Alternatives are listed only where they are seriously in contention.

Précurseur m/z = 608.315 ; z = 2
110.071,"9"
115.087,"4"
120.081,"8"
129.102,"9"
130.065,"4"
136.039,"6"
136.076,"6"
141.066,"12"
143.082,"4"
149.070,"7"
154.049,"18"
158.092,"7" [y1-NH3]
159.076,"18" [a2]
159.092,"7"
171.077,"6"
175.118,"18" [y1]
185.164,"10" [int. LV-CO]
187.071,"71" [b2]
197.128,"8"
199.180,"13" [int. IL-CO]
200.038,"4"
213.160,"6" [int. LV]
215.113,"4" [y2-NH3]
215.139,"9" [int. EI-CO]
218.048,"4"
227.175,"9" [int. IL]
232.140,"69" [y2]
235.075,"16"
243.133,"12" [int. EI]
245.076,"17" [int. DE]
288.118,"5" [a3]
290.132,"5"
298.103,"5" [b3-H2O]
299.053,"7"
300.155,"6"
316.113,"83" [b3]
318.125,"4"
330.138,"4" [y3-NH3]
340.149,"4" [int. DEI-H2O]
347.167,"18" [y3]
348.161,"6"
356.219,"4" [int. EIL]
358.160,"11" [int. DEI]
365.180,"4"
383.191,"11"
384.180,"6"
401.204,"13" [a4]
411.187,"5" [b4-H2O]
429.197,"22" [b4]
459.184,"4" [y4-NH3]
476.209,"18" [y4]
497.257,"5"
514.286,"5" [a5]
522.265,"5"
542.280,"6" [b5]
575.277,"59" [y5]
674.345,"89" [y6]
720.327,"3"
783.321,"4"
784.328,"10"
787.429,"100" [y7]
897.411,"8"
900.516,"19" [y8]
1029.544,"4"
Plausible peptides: {"ADEILVVEDGR": "99%"}
Mods: none; Share of listed intensity explained: 77%; Bond coverage: 9 of 10; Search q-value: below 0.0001; Measured neutral mass: 1214.615 Da

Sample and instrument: The peptides come from proteins digested with trypsin. Fragmentation: HCD; instrument: Q Exactive.